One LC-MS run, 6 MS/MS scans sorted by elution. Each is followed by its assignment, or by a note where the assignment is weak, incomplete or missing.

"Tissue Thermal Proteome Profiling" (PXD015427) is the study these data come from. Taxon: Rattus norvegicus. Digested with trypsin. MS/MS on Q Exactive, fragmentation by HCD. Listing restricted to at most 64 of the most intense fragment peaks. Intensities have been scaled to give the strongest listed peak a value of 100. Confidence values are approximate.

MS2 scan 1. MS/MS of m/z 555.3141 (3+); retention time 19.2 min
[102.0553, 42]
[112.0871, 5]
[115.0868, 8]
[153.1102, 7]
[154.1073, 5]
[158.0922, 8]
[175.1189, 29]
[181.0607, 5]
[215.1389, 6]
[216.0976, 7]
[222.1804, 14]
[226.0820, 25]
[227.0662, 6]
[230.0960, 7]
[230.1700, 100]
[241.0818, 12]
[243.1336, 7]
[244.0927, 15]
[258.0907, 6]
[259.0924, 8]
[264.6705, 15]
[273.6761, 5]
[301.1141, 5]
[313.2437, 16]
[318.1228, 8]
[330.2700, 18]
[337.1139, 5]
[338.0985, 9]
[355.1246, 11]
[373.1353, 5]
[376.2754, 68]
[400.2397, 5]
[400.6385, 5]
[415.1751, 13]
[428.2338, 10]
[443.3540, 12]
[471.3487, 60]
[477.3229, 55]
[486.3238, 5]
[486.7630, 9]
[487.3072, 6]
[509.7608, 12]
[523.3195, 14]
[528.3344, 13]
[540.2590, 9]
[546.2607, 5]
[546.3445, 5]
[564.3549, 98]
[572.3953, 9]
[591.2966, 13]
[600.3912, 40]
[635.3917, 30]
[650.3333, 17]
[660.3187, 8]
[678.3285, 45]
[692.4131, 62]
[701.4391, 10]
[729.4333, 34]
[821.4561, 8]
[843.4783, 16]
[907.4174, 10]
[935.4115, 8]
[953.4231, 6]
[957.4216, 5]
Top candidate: K(tmt)LEENEGASTK(tmt)
Match confidence: 98%
Modified residues: a TMT 6/10/11-plex tag on K1 and a TMT 6/10/11-plex tag on K11 | Formula: C65[13C]8H124N16[15N]2O25 | Matched intensity: 68%
Peak annotations: Imm-E 102.0553, internal-LE-CO 215.1389, internal-GAS 216.0976, internal-EN-H2O 226.0820, intact tag 230.1700, internal-EE-H2O 241.0818, internal-LE 243.1336, internal-EN 244.0927, internal-EE 259.0924, y3-H2O²⁺ 273.6761, internal-NEG 301.1141, a1 330.2700, internal-EEN-H2O 355.1246, internal-EEN 373.1353, y1 376.2754, a2 443.3540, b2 471.3487, y2 477.3229, b6²⁺ 486.7630, y3-H2O 546.3445, y3 564.3549, a3 572.3953, b3 600.3912, y4 635.3917, y5 692.4131, a4 701.4391, b4 729.4333, y6 821.4561, b5 843.4783

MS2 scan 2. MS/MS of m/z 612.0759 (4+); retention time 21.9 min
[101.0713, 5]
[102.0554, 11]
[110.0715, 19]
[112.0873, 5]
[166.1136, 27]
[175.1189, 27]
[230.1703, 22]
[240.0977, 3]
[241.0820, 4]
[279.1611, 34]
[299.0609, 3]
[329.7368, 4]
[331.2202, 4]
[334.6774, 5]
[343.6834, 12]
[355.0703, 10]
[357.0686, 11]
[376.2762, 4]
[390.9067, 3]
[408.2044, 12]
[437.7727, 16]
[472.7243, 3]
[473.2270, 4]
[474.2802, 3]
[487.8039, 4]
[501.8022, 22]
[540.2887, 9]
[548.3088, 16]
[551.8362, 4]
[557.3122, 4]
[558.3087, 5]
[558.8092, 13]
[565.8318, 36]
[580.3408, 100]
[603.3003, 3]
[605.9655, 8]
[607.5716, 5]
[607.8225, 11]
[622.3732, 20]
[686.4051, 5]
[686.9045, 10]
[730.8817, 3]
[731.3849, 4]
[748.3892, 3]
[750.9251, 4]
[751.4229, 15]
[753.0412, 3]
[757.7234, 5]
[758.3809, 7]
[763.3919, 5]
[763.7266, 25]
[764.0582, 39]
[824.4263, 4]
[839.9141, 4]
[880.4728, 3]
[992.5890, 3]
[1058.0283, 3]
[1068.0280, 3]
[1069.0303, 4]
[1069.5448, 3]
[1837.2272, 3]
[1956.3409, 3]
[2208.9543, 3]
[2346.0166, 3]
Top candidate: (tmt)-AK(tmt)SEQQLQEEEEPERR via the M+1 peak
Match confidence: 99%
Modified residues: a TMT 6/10/11-plex tag on the N-terminus and a TMT 6/10/11-plex tag on K2 | Formula: C96[13C]8H172N28[15N]2O37 | Matched intensity: 49%
Peak annotations: Imm-Q 101.0713, Imm-E 102.0554, Imm-R-NH3 112.0873, y2²⁺ 166.1136, y1 175.1189, intact tag 230.1703, y4²⁺ 279.1611, b2²⁺ 329.7368, y2 331.2202, y5-H2O²⁺ 334.6774, y5²⁺ 343.6834, y6²⁺ 408.2044, b4²⁺ 437.7727, y7²⁺ 472.7243, y7²⁺ 13C 473.2270, b5²⁺ 501.8022, y4-NH3 540.2887, y4 557.3122, b6²⁺ 565.8318, prec-NH3⁴⁺ 607.5716, prec-NH3⁴⁺ 13C 607.8225, b7²⁺ 622.3732, b8²⁺ 686.4051, b8²⁺ 13C 686.9045, b9²⁺ 750.9251, b9²⁺ 13C 751.4229

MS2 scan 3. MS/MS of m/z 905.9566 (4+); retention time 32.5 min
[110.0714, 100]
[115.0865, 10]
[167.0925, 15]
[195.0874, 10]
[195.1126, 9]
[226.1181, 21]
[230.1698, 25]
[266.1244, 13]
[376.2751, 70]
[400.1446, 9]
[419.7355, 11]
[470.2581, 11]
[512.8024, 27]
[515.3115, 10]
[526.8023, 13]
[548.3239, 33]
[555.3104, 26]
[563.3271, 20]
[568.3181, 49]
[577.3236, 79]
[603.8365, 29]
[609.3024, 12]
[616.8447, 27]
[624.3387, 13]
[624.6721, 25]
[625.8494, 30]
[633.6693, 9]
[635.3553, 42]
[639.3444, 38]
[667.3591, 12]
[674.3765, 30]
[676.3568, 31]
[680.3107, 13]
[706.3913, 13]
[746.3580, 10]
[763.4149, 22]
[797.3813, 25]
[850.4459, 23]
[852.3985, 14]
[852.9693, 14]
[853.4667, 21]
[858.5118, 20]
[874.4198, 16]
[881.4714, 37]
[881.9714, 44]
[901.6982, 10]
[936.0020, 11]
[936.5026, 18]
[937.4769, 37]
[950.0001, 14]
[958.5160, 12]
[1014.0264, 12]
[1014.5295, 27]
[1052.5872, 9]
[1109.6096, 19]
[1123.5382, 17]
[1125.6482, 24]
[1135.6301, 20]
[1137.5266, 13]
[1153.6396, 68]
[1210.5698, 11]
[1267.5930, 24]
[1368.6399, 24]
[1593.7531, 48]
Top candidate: (tmt)-ERPPETLTPPPPYGHQPQTGSGESSGASGDK(tmt) via the M+1 peak
Match confidence: 98%
Modified residues: a TMT 6/10/11-plex tag on the N-terminus and a TMT 6/10/11-plex tag on K31 | Formula: C150[13C]8H245N41[15N]2O54 | Matched intensity: 76%
Peak annotations: Imm-H 110.0714, internal-GH-CO 167.0925, internal-GH 195.0874, internal-PP 195.1126, internal-QP 226.1181, intact tag 230.1698, internal-HQ 266.1244, y1 376.2751, b5²⁺ 419.7355, b6²⁺ 470.2581, b2 515.3115, b7²⁺ 526.8023, y3 548.3239, b8-H2O²⁺ 568.3181, b8²⁺ 577.3236, internal-PPPPYG 609.3024, b9-H2O²⁺ 616.8447, b9²⁺ 625.8494, b15³⁺ 633.6693, y4 635.3553, b10²⁺ 674.3765, b16³⁺ 676.3568, internal-PPYGHQ 680.3107, y5 706.3913, y6 763.4149, y15²⁺ 797.3813, y7 850.4459, y16-H2O²⁺ 852.3985, b14²⁺ 881.4714, b14²⁺ 13C 881.9714, y8 937.4769, b15²⁺ 950.0001, b16²⁺ 1014.0264, b16²⁺ 13C 1014.5295, b7 1052.5872, y10 1123.5382, a8 1125.6482, b8-H2O 1135.6301, b8 1153.6396, y11 1210.5698, y12 1267.5930, y13 1368.6399, y15 1593.7531

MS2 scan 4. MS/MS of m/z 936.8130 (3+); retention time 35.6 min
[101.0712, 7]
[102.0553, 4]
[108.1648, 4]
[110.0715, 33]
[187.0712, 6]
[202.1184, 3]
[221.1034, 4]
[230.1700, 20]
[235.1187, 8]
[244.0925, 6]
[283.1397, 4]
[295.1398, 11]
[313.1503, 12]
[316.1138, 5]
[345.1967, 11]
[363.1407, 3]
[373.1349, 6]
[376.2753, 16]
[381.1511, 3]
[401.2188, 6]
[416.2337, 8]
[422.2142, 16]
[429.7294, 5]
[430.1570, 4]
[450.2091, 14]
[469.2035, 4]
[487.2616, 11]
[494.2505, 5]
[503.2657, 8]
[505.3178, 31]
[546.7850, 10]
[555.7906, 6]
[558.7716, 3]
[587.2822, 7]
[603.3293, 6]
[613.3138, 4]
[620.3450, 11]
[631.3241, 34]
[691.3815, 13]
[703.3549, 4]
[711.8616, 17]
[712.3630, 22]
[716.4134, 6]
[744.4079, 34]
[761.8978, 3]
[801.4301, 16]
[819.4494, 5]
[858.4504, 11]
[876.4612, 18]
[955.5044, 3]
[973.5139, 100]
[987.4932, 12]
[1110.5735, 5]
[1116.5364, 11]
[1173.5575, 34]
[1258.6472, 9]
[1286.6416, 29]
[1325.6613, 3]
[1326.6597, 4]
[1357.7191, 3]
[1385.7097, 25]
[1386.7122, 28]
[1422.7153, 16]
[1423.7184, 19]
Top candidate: (tmt)-DASQIGGEEGLVPSQHPGQADEK(tmt) via the M+1 peak
Match confidence: 99%
Modified residues: a TMT 6/10/11-plex tag on the N-terminus and a TMT 6/10/11-plex tag on K23 | Formula: C113[13C]8H193N31[15N]2O43 | Matched intensity: 92%
Peak annotations: Imm-Q 101.0712, Imm-E 102.0553, Imm-H 110.0715, internal-GE 187.0712, intact tag 230.1700, internal-HP 235.1187, internal-GGE 244.0925, internal-PGQ 283.1397, internal-PSQ-H2O 295.1398, internal-PSQ 313.1503, internal-GEE 316.1138, b1 345.1967, internal-GGEE 373.1349, y1 376.2753, y5-H2O²⁺ 401.2188, b2 416.2337, y6-H2O²⁺ 429.7294, internal-PSQH 450.2091, internal-PGQAD 469.2035, y7²⁺ 487.2616, b3 503.2657, y2 505.3178, y8-H2O²⁺ 546.7850, y8²⁺ 555.7906, a4 603.3293, b4-H2O 613.3138, y3 620.3450, b4 631.3241, y4 691.3815, y11-NH3²⁺ 703.3549, y11²⁺ 711.8616, y11²⁺ 13C 712.3630, a5 716.4134, b5 744.4079, b6 801.4301, b7 858.4504, y6 876.4612, y7-H2O 955.5044, y7 973.5139, b8 987.4932, y8 1110.5735, b9 1116.5364, b10 1173.5575, a11 1258.6472, b11 1286.6416, y10 1325.6613, y10 13C 1326.6597, a12 1357.7191, b12 1385.7097, b12 13C 1386.7122, y11 1422.7153, y11 13C 1423.7184

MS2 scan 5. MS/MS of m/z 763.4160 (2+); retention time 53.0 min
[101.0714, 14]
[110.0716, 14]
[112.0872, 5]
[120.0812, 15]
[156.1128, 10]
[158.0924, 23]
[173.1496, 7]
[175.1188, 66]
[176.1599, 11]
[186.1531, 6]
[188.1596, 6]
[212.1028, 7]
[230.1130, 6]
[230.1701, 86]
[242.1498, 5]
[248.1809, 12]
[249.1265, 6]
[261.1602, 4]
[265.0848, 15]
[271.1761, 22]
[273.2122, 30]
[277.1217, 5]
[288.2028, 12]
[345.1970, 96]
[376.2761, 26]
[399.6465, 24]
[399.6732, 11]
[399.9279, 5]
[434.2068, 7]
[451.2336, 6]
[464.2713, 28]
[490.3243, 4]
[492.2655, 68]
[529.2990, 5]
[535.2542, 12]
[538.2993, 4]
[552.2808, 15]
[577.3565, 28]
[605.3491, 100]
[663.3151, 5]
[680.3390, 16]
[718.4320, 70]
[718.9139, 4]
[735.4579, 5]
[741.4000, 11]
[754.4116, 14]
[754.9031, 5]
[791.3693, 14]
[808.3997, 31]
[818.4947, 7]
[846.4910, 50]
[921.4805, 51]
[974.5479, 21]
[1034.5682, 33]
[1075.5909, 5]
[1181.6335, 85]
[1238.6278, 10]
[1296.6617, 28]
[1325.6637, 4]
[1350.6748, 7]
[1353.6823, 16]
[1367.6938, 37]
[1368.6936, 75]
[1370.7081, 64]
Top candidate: (tmt)-DFLLQQTM(diox)LR
Match confidence: 90%
Modified residues: a TMT 6/10/11-plex tag on the N-terminus and dioxidation on M8 | Formula: C64[13C]4H113N16[15N]O20S | Matched intensity: 71%
Peak annotations: Imm-Q 101.0714, Imm-R-NH3 112.0872, Imm-F 120.0812, y1-NH3 158.0924, y1 175.1188, internal-QT-H2O 212.1028, internal-QT 230.1130, intact tag 230.1701, internal-LQ 242.1498, internal-M(diox)L-CO 249.1265, internal-FL 261.1602, internal-TM(diox) 265.0848, y2-NH3 271.1761, internal-M(diox)L 277.1217, y2 288.2028, b1 345.1970, y3-NH3 434.2068, y3 451.2336, a2 464.2713, b2 492.2655, y4-NH3 535.2542, y4 552.2808, a3 577.3565, b3 605.3491, y5-NH3 663.3151, y5 680.3390, b4 718.4320, prec-H2O²⁺ 754.4116, prec-NH3²⁺ 754.9031, y6-NH3 791.3693, y6 808.3997, a5 818.4947, b5 846.4910, y7 921.4805, b6 974.5479, y8 1034.5682, b7 1075.5909, y9 1181.6335, b8 1238.6278

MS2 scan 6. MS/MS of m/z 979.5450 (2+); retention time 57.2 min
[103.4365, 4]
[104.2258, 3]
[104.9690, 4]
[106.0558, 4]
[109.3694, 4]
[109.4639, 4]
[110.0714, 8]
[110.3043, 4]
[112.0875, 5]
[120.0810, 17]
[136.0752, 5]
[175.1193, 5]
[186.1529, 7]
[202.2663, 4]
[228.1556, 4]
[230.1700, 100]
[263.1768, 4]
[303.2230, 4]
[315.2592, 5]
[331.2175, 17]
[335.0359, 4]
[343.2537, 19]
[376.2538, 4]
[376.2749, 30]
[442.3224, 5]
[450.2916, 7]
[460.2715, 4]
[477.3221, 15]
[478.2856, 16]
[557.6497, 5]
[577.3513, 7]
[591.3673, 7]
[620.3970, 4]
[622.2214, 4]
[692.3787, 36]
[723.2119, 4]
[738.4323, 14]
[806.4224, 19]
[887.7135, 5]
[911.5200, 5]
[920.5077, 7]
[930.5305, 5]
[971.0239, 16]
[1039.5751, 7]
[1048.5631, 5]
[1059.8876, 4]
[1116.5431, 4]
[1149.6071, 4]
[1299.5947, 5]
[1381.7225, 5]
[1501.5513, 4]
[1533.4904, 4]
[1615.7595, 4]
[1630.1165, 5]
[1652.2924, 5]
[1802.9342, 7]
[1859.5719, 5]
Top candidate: (tmt)-TFVDNIQ(deam)TAFNTK(tmt)
Match confidence: 50%
Lower-ranked matches: (tmt)-TFVDNIQTAFNTK(tmt) via the M+1 peak, probability 35%
The 1 Da shift has two readings: isotope or deamidation.
Peak annotations for the leading candidate: Imm-F 120.0810, intact tag 230.1700, a1 303.2230, b1 331.2175, y1 376.2749, a2 450.2916, b2-H2O 460.2715, y2 477.3221, b2 478.2856, b3 577.3513, y3 591.3673, b4 692.3787, y4 738.4323, b5 806.4224, prec-NH3²⁺ 971.0239, y7 1039.5751, b7 1048.5631, b8 1149.6071, y10 1381.7225